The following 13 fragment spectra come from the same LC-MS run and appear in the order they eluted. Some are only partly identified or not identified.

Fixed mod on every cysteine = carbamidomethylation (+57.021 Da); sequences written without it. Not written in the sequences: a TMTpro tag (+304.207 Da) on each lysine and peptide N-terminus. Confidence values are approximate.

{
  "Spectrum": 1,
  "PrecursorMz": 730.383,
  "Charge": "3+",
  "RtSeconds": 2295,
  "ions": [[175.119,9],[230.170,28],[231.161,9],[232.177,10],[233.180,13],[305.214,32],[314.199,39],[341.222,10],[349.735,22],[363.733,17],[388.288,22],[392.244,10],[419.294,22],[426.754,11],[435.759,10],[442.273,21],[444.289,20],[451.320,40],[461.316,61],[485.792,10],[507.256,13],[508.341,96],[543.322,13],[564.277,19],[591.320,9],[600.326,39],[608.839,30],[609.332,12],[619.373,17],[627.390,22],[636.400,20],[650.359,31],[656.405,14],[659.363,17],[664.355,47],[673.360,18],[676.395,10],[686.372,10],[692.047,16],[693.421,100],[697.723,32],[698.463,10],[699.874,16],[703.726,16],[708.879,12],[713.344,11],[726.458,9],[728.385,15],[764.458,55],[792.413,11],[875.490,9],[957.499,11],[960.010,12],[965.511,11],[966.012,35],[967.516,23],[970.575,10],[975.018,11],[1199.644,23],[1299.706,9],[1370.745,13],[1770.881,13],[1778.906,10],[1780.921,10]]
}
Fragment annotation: 693.421 is y4; 508.341 is y2; 461.316 is b1; 764.458 is y5; 664.355 is b10-H3PO4²⁺; 451.320 is y1; 600.326 is b9-H3PO4²⁺; 314.199 is b3-H3PO4²⁺; 305.214 is whole tag; 697.723 is p-H3PO4³⁺; 1199.644 is b9-H3PO4; 627.390 is b3-H3PO4; 636.400 is y3; 619.373 is y3-NH3; 363.733 is b4-H3PO4²⁺; 699.874 is b11-H3PO4²⁺; 728.385 is b12-H3PO4²⁺; 792.413 is b13-H3PO4²⁺; 713.344 is b10²⁺; 435.759 is b6-H3PO4²⁺; 392.244 is b5-H3PO4²⁺; 676.395 is y4-NH3; 875.490 is y6-NH3; 726.458 is b4-H3PO4; 231.161 is b1²⁺
Rank 1: RPS(ph)VGSQSNQAGQGK
Estimated probability: 99%
Chemical formula: C75[13C]14H152N25[15N]4O32P; Matched intensity: 55%; Source protein: Histone lysine demethylase PHF8 (PHF8, Q9UPP1)

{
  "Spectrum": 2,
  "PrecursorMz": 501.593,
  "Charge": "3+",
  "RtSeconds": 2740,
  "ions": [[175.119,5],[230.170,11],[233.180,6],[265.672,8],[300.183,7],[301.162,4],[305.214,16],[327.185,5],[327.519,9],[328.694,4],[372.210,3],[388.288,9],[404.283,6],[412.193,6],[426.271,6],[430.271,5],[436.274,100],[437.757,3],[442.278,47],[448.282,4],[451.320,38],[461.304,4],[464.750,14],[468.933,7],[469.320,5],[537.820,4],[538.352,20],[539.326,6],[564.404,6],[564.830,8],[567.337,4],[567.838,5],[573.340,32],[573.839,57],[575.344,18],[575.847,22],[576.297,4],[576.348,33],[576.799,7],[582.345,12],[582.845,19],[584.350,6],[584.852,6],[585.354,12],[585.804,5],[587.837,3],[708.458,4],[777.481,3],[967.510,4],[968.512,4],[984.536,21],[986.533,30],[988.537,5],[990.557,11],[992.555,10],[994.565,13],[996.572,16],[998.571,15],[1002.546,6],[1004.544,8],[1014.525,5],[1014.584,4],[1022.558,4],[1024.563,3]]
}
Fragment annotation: 451.320 is y1; 305.214 is whole tag; 265.672 is b2-H3PO4²⁺; 468.933 is p-H3PO4³⁺; 564.404 is y2; 1014.525 is y6-NH3; 708.458 is y4; 777.481 is y5-H3PO4
Rank 1: S(ph)RS(ph)GSIK
Estimated probability: 75%
Next best: S(ph)RSGS(ph)IK (confidence 10%)
The site of the modification is ambiguous.
Source protein: Serine/arginine-rich splicing factor 7 (SRSF7, Q16629)

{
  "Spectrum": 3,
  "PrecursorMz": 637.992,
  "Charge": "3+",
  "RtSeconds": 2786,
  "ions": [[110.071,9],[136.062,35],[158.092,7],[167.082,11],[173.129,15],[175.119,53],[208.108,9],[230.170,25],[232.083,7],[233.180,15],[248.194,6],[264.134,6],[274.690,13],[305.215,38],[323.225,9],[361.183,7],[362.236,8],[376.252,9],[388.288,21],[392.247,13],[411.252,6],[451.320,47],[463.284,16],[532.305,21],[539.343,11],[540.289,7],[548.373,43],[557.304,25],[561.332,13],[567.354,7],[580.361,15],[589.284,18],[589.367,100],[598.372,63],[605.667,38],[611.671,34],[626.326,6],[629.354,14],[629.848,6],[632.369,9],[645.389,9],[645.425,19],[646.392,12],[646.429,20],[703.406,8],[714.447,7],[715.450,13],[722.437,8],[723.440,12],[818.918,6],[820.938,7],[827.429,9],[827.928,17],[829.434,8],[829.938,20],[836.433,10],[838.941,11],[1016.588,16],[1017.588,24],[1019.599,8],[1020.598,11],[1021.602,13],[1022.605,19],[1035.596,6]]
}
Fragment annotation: 175.119 is y1; 305.215 is whole tag; 557.304 is y5; 561.332 is b3; 376.252 is b1; 632.369 is b4; 703.406 is b5; 361.183 is y3; 158.092 is y1-NH3; 626.326 is y6-H3PO4
Rank 1: AGQAALSERS(ph)PVADR
Estimated probability: 85%
Chemical formula: C70[13C]7H132N23[15N]2O29P; Matched intensity: 16%; Source protein: E3 ubiquitin-protein ligase TTC3 (TTC3, P53804)

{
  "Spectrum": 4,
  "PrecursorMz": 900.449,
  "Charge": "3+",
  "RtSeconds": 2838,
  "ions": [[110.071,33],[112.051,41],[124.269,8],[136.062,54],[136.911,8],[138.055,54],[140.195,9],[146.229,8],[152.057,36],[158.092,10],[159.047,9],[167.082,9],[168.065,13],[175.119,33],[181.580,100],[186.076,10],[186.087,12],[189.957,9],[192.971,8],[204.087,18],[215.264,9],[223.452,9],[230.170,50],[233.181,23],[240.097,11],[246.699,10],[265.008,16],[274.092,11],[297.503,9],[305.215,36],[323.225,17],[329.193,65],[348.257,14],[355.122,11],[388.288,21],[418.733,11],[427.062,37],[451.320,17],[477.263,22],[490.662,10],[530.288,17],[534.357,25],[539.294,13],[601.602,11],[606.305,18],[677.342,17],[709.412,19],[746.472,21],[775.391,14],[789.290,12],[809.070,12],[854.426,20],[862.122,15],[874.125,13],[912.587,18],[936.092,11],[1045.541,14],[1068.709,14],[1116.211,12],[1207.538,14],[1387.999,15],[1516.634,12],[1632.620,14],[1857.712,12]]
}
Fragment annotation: 305.215 is whole tag; 534.357 is y4²⁺; 477.263 is b2; 606.305 is b3; 451.320 is y1; 677.342 is b4; 1207.538 is b9; 1632.620 is b13
Rank 1: GDEASEEGQNGSS(ph)PKSK
Estimated probability: 55%
Next best: GDEASEEGQNGS(ph)SPKSK (confidence 15%); GDEAS(ph)EEGQNGSSPKSK (confidence 15%)
The site of the modification is ambiguous.
Source protein: Alpha-adducin (ADD1, P35611)

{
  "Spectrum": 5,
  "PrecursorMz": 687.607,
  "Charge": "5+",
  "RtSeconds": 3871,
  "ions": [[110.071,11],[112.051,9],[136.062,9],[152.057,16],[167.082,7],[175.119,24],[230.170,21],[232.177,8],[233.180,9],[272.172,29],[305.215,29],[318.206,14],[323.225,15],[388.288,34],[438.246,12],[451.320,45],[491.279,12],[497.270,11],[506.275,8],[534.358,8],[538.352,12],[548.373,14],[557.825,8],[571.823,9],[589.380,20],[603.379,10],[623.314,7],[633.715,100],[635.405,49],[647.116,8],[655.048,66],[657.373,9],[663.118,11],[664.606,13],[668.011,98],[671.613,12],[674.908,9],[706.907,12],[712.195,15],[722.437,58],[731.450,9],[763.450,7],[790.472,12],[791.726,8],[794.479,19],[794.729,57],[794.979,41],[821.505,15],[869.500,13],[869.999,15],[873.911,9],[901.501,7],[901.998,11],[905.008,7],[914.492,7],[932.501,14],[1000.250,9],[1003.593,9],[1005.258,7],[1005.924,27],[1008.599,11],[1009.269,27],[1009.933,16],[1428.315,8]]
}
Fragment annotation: 668.011 is p-H3PO4⁵⁺; 305.215 is whole tag; 175.119 is y1; 491.279 is b2
Rank 1: ADS(ph)RESLKPAAKPLPSKSVR
Estimated probability: 15%
Next best: ADSRESLKPAAKPLPS(ph)KSVR (confidence 15%); ADSRESLKPAAKPLPSKS(ph)VR (confidence 15%); ADSRES(ph)LKPAAKPLPSKSVR (confidence 10%)
The site of the modification is ambiguous.

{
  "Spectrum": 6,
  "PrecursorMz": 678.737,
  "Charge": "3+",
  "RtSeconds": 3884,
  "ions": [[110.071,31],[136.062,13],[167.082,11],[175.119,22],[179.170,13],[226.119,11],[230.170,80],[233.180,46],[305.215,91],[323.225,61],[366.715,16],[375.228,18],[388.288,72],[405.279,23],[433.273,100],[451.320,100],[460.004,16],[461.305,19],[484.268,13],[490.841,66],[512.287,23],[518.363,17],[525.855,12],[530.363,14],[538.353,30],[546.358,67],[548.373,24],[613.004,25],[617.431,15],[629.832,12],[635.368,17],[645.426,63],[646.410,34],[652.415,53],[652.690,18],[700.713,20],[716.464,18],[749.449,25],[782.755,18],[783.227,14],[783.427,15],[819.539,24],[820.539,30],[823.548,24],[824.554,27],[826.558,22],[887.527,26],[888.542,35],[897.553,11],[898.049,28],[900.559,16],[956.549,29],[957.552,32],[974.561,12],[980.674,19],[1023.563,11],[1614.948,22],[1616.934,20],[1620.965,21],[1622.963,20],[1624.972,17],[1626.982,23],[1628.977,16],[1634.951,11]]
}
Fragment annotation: 451.320 is y1; 433.273 is b1; 305.215 is whole tag; 546.358 is b2; 490.841 is y3²⁺; 645.426 is b3; 957.552 is b7-H3PO4 13C; 956.549 is b7-H3PO4; 887.527 is b6; 405.279 is a1; 980.674 is y3; 716.464 is b4; 518.363 is a2; 617.431 is a3
Rank 1: QLVAGNS(ph)PKK
Estimated probability: 99%
Chemical formula: C69[13C]21H156N17[15N]6O26P; Matched intensity: 36%; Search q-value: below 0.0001; Source protein: Ribosomal RNA processing protein 36 homolog (RRP36, Q96EU6)

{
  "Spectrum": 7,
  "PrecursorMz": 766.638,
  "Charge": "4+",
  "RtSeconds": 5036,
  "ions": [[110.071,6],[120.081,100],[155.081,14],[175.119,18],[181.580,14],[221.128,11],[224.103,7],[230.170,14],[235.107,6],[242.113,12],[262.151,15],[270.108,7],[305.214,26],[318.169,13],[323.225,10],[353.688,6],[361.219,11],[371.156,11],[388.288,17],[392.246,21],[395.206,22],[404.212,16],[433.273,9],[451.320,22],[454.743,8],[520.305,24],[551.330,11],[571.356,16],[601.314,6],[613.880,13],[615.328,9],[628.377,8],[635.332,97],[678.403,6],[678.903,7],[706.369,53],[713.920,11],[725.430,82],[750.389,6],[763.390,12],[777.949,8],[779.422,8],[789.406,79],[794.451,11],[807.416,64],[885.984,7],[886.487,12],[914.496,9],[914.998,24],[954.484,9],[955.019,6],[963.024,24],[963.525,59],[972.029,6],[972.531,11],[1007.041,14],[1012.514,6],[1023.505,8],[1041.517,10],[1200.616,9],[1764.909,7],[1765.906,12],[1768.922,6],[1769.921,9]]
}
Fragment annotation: 120.081 is imm(F); 635.332 is b3; 725.430 is y7; 789.406 is b5-H2O; 807.416 is b5; 706.369 is b4; 305.214 is whole tag; 963.024 is y16-H3PO4²⁺; 520.305 is b2; 392.246 is b1; 175.119 is y1; 571.356 is y5; 262.151 is y2; 155.081 is internal PG; 613.880 is y9-H3PO4²⁺; 242.113 is internal SPG; 886.487 is y14-H3PO4²⁺ 13C; 361.219 is y3; 713.920 is y11-H3PO4²⁺; 371.156 is internal PGSE; 794.451 is y8-H3PO4; 1041.517 is b7; 954.484 is b6; 914.496 is y15-H3PO4²⁺; 1023.505 is b7-H2O; 777.949 is y12-H3PO4²⁺; 779.422 is a5; 628.377 is y6; 678.903 is y10-H3PO4²⁺ 13C; 885.984 is y14-H3PO4²⁺; 224.103 is internal SPG-H2O; 678.403 is y10-H3PO4²⁺; 235.107 is internal FS
Rank 1: SQDATFSPGSEQAEKS(ph)PGPIVSR
Estimated probability: 99%
Chemical formula: C116[13C]14H210N31[15N]4O47P; Matched intensity: 68%; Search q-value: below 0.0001; Source protein: Zinc finger C3HC-type protein 1 (ZC3HC1, Q86WB0)

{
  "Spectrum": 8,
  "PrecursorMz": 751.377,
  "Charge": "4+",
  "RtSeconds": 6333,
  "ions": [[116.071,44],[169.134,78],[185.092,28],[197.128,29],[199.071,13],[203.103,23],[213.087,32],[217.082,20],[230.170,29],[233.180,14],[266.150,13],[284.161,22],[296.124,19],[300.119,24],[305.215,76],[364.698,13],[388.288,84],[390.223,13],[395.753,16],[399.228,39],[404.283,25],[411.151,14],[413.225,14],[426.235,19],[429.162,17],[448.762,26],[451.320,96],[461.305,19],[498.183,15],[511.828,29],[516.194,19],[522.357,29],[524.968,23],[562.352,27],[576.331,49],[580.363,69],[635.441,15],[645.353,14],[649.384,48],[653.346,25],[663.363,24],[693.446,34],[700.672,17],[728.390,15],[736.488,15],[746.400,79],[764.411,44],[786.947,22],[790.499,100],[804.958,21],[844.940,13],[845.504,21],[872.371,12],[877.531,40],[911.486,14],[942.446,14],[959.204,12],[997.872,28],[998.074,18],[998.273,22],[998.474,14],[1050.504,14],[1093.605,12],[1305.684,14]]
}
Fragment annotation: 746.400 is b5-H2O; 305.215 is whole tag; 576.331 is b3; 764.411 is b5; 116.071 is y1; 185.092 is y2-H2O; 404.283 is b1; 663.363 is b4; 203.103 is y2; 284.161 is internal PVS; 426.235 is internal PVSAA; 461.305 is b2; 645.353 is b4-H2O; 266.150 is internal PVS-H2O; 844.940 is b10²⁺; 872.371 is y9-NH3
Rank 1: VGDSTPVS(ph)EKPVSAAVDANASESP
Estimated probability: 55%
Next best: VGDSTPVSEKPVS(ph)AAVDANASESP (confidence 15%); VGDSTPVSEKPVSAAVDANAS(ph)ESP (confidence 10%); VGDST(ph)PVSEKPVSAAVDANASESP (confidence 5%)
The site of the modification is ambiguous.
Source protein: Golgi reassembly-stacking protein 2 (GORASP2, Q9H8Y8)

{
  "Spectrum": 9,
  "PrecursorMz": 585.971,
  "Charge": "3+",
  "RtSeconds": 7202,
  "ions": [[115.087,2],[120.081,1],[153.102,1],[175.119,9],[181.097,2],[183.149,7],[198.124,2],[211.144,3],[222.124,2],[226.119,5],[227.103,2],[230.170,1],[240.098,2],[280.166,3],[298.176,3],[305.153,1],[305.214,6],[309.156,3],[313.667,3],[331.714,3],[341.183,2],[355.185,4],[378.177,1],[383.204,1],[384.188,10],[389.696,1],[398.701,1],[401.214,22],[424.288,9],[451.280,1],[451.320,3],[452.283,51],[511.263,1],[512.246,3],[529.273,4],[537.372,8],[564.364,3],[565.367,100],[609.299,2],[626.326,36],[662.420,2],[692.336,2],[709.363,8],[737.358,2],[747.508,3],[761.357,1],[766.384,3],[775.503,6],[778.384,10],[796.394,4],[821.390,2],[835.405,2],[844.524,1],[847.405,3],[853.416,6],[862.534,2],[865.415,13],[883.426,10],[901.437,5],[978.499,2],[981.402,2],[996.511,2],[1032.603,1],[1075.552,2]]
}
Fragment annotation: 565.367 is b2; 452.283 is b1; 626.326 is y5; 401.214 is y3; 384.188 is y3-NH3; 883.426 is y8-H3PO4; 175.119 is y1; 424.288 is a1; 709.363 is y6-H3PO4; 537.372 is a2; 183.149 is internal LP-CO; 775.503 is b4; 305.214 is whole tag; 226.119 is internal PQ; 529.273 is y4; 355.185 is y6-H3PO4²⁺; 796.394 is y7-H3PO4; 313.667 is y5²⁺; 298.176 is internal PIS; 512.246 is y4-NH3; 211.144 is internal LP; 280.166 is internal PIS-H2O; 747.508 is a4; 227.103 is internal PE; 609.299 is y5-NH3; 662.420 is b3; 198.124 is internal PQ-CO; 981.402 is y8; 862.534 is b5; 996.511 is y9-H3PO4; 120.081 is imm(F); 398.701 is y7-H3PO4²⁺; 511.263 is y4-H2O; 305.153 is y5-NH3²⁺; 383.204 is y3-H2O; 1032.603 is b7-H3PO4; 844.524 is b5-H2O
Rank 1: FLPISST(ph)PQPER
Estimated probability: 98%
Chemical formula: C70[13C]7H124N17[15N]2O25P; Matched intensity: 81%; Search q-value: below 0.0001; Source protein: Protein spire homolog 1 (SPIRE1, Q08AE8)

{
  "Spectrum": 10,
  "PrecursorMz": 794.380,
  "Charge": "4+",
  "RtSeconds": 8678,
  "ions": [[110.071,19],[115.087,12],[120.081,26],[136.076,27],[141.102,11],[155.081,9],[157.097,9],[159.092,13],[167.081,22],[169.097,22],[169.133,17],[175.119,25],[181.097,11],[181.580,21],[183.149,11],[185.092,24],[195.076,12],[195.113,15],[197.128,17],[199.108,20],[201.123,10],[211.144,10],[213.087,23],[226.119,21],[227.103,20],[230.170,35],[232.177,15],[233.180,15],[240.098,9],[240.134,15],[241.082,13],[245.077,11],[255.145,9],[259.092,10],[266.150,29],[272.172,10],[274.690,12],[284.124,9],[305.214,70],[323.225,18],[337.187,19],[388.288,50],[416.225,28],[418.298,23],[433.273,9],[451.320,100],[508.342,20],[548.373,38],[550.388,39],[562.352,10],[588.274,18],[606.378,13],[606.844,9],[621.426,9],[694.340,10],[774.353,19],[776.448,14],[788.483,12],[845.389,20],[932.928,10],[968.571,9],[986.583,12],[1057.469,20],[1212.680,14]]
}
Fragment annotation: 305.214 is whole tag; 416.225 is y4; 175.119 is y1; 418.298 is b1; 1057.469 is y10; 845.389 is y8; 774.353 is y7; 588.274 is y6; 1212.680 is b9-H3PO4; 159.092 is imm(W); 606.378 is b3; 986.583 is b7-H3PO4; 788.483 is b5-H3PO4; 272.172 is y2; 932.928 is y18²⁺; 255.145 is y2-NH3
Rank 1: ITSIS(ph)PTPEPPAALEDNPDAWGDGSPR
Estimated probability: 75%
Next best: ITSISPT(ph)PEPPAALEDNPDAWGDGSPR (confidence 15%)
The site of the modification is ambiguous.
Source protein: Nuclear factor of activated T-cells, cytoplasmic 4 (NFATC4, Q14934)

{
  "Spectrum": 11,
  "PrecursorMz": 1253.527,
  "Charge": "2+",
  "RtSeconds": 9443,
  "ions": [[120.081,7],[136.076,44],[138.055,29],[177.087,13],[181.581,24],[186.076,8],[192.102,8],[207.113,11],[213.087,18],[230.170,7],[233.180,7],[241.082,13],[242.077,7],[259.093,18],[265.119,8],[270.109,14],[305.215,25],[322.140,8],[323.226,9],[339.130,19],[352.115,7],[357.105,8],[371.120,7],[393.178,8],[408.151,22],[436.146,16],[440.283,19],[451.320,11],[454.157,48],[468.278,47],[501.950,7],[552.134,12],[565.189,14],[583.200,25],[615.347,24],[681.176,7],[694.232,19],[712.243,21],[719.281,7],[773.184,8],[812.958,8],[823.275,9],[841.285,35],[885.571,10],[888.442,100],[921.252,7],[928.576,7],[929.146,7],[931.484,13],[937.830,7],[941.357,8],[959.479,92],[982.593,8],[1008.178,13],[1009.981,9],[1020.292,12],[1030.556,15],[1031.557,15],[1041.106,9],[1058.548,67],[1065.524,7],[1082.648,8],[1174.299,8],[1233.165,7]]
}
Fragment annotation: 888.442 is b5; 959.479 is b6; 1058.548 is b7; 468.278 is b1; 136.076 is imm(Y); 305.215 is whole tag; 615.347 is b2; 440.283 is a1; 1031.557 is a7 13C; 1030.556 is a7; 270.109 is internal PDG; 931.484 is a6; 177.087 is y2; 552.134 is internal PDGS(ph)D; 393.178 is y4-H2O; 322.140 is y3-H2O; 681.176 is internal PDGS(ph)DE; 120.081 is imm(F)
Rank 1: YFGTDAVPDGS(ph)DEEEVAYTG
Estimated probability: 90%
Chemical formula: C100[13C]7H154N21[15N]2O44P; Matched intensity: 47%; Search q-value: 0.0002; Source protein: Uridine-cytidine kinase-like 1 (UCKL1, Q9NWZ5)

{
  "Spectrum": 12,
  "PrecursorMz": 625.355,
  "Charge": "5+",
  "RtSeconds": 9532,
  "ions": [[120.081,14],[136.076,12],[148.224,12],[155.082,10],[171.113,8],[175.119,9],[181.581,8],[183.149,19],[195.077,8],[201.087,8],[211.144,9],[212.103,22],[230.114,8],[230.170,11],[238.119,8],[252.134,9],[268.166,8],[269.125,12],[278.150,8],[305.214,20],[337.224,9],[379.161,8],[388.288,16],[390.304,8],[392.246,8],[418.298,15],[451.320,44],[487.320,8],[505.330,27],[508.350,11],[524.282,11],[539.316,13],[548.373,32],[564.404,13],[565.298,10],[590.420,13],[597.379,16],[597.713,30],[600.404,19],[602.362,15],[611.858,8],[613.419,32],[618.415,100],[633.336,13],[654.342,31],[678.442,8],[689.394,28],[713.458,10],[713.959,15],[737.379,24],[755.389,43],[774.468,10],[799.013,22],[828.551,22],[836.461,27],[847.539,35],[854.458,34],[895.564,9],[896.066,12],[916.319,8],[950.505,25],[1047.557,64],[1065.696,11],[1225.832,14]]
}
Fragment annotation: 451.320 is y1; 755.389 is b4; 854.458 is b5; 548.373 is y2; 613.419 is y8²⁺; 654.342 is b3; 597.713 is y14³⁺ 13C; 737.379 is b4-H2O; 305.214 is whole tag; 597.379 is y14³⁺; 713.959 is y10²⁺ 13C; 120.081 is imm(F); 1225.832 is y8; 539.316 is b2; 896.066 is y14²⁺ 13C; 508.350 is y6²⁺; 565.298 is internal PPGLAE; 713.458 is y10²⁺; 895.564 is y14²⁺; 252.134 is internal PPG; 268.166 is internal PGL; 392.246 is b1
Rank 1: SFDTVIGAGT(ph)PPGLAEPLLVVRPK
Estimated probability: 90%
Chemical formula: C128[13C]14H235N30[15N]4O41P; Matched intensity: 38%; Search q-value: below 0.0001; Source protein: Pecanex-like protein 3 (PCNX3, Q9H6A9)

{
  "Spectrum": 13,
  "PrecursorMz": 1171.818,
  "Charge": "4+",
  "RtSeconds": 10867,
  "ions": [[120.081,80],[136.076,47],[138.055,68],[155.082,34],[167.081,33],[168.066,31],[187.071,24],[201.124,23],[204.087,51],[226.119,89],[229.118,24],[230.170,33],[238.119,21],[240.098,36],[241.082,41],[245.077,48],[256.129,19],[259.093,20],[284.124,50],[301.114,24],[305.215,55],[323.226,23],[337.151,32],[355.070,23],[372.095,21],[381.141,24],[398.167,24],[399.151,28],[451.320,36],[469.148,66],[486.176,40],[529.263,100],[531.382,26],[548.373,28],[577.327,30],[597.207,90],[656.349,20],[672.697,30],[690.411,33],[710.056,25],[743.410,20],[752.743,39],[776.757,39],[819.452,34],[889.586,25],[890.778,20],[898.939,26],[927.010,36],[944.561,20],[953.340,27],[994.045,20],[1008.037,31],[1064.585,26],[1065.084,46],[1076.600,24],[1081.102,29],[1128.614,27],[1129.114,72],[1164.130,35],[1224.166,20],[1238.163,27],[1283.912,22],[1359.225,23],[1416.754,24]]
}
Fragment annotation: 529.263 is y5; 120.081 is imm(F); 305.215 is whole tag; 136.076 is imm(Y); 1065.084 is b12²⁺ 13C; 752.743 is b13³⁺; 1164.130 is b14²⁺; 1008.037 is b11²⁺; 1128.614 is b13²⁺; 1064.585 is b12²⁺; 710.056 is b12³⁺; 229.118 is y2-NH3
Rank 1: KEPEERPTFEYLQAFLEDY(ph)FTSTEPQYQPGENL
Estimated probability: 25%
Next best: KEPEERPTFEYLQAFLEDYFTSTEPQY(ph)QPGENL (confidence 15%); KEPEERPTFEYLQAFLEDYFTS(ph)TEPQYQPGENL (confidence 10%); KEPEERPTFEYLQAFLEDYFT(ph)STEPQYQPGENL (confidence 5%)
The site of the modification is ambiguous.

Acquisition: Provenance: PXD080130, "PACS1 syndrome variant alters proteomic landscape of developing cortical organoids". Organism(s): Homo sapiens. Organoids were sonicated and digested with trypsin on S-Traps, then labelled in five TMTpro 16-plexes with a pooled reference channel. Peptides were split for high-pH reverse-phase fractionation (8 fractions) and Fe-NTA phosphopeptide enrichment (5 fractions), then analysed on an Orbitrap Fusion Lumos. Conditions of this sample: material: cortical organoids. Proteins were subjected to digestion with trypsin. Run on Orbitrap Fusion Lumos, fragmented with HCD.